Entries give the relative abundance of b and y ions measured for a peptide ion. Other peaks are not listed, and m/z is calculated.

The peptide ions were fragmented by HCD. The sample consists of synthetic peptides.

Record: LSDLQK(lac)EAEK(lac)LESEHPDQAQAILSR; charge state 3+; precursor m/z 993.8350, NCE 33
175.119 261 y1
201.123 178 b2
316.150 425 b3
429.234 84 b4
488.319 81 y4
557.293 87 b5
559.356 76 y5
618.328 132 y11 2+
687.415 106 y6
847.429 123 y15 2+
886.510 174 y8
1012.008 151 y17 2+
1047.527 168 y18 2+
1098.590 999 y10
1112.048 201 y19 2+
1212.106 174 y20 2+
1235.649 212 y11
1364.692 67 y12
1451.724 175 y13
1580.766 166 y14
1693.850 97 y15

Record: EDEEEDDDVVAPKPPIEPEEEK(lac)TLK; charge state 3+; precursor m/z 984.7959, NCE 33
147.113 86 y1
245.077 290 b2
260.197 67 y2
361.245 71 y3
374.119 192 b3
503.162 120 b4
523.274 33 y8 2+
561.361 66 y4
632.205 29 b5
690.403 65 y5
692.864 47 y11 2+
741.390 999 y12 2+
805.438 40 y13 2+
853.964 110 y14 2+
889.483 161 y15 2+
939.017 75 y16 2+
977.285 75 b8
1045.541 348 y8
1174.584 81 y9
1287.668 46 y10
1384.721 145 y11
1481.773 503 y12
1706.921 98 y14

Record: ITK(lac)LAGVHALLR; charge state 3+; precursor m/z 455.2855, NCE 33
175.119 400 y1
215.139 465 b2
288.203 95 y2
305.195 310 y5 2+
383.240 174 y7 2+
401.287 154 y3
415.255 126 b3
418.759 428 y8 2+
472.324 384 y4
475.301 245 y9 2+
575.359 165 y10 2+
609.383 559 y5
625.883 76 y11 2+
708.452 70 y6
765.473 450 y7
836.510 999 y8
949.594 697 y9

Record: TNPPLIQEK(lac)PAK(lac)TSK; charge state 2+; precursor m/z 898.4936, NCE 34
147.113 106 y1
216.098 275 b2
234.145 163 y2
313.151 17 b3
335.193 186 y3
452.261 31 y7 2+
535.309 103 y4
606.346 37 y5
636.372 32 b6
703.398 477 y6
742.422 111 y12 2+
790.948 999 y13 2+
903.515 134 y7
1032.557 112 y8
1160.616 201 y9
1273.700 144 y10
1386.784 53 y11
1483.837 118 y12
1580.889 55 y13

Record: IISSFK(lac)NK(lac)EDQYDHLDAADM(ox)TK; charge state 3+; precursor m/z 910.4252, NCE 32
147.113 192 y1
227.175 999 b2
248.160 116 y2
314.207 213 b3
395.196 309 y3
401.239 116 b4
509.237 74 y9 2+
510.223 143 y4
566.751 29 y10 2+
581.260 85 y5
648.282 43 y11 2+
652.297 289 y6
712.312 41 y12 2+
767.324 302 y7
769.825 101 y13 2+
834.346 150 y14 2+
862.467 21 b7
880.408 106 y8
934.404 199 y15 2+
991.426 359 y16 2+
1017.467 175 y9
1062.583 17 b8
1091.484 322 y17 2+
1132.494 139 y10
1165.018 99 y18 2+
1208.534 66 y19 2+
1252.050 178 y20 2+
1295.557 82 y11
1423.616 89 y12
1538.643 74 y13
1667.685 33 y14
1867.801 8 y15

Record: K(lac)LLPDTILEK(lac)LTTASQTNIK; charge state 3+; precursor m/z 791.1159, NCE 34
147.113 234 y1
260.197 148 y2
314.207 590 b2
374.240 160 y3
381.211 62 y7 2+
427.255 63 b7 2+
427.292 728 b3
475.287 288 y4
603.346 132 y5
639.371 51 b5
690.378 549 y6
740.419 223 b6
761.415 475 y7
853.503 398 b7
862.463 584 y8
963.511 999 y9
966.587 135 b8
1076.595 267 y10
1095.630 351 b9
1276.711 106 y11
1295.746 98 b10
1405.753 78 y12
1518.837 52 y13

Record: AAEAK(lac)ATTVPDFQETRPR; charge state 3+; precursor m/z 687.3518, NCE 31
143.081 545 b2
175.119 469 y1
272.124 375 b3
329.685 13 y5 2+
343.161 188 b4
358.185 25 b7 2+
467.249 185 y7 2+
529.320 130 y4
543.277 132 b5
564.283 41 b11 2+
573.289 106 y9 2+
622.823 37 y10 2+
658.363 45 y5
673.347 236 y11 2+
701.846 49 b13 2+
723.870 529 y12 2+
759.389 999 y13 2+
766.367 8 b14 2+
786.422 8 y6
859.447 348 y14 2+
894.966 374 y15 2+
933.490 40 y7
959.487 140 y16 2+
995.005 31 y17 2+
1048.517 28 y8
1145.570 169 y9
1446.734 5 y12

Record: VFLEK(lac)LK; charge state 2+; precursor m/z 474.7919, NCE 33
147.113 106 y1
260.197 151 y2
460.313 279 y3
589.356 367 y4
702.440 999 y5
849.508 112 y6

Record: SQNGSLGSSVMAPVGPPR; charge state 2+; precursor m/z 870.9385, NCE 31
175.119 203 y1
216.098 738 b2
272.172 135 y2
330.141 54 b3
369.224 210 y3
387.162 74 b4
426.246 285 y4
462.260 10 y9 2+
474.194 55 b5
525.314 40 y5
577.803 22 y12 2+
587.278 12 b6
622.367 988 y6
634.345 87 y13 2+
644.300 5 b7
693.404 251 y7
731.332 65 b8
824.445 584 y8
827.422 76 y17 2+
917.432 26 b10
923.513 258 y9
1010.545 322 y10
1097.577 161 y11
1154.599 999 y12
1267.683 228 y13
1315.631 36 b14
1354.715 27 y14
1411.736 47 y15
1525.779 136 y16
1566.758 34 b17

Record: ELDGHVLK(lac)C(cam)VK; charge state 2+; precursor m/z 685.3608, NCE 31
147.113 999 y1
243.134 54 b2
246.181 443 y2
478.273 27 y7 2+
482.759 61 b8 2+
506.784 196 y8 2+
552.241 340 b5
606.328 19 y4
651.310 236 b6
719.412 24 y5
764.394 185 b7
964.510 76 b8
1012.561 111 y8
1124.541 19 b9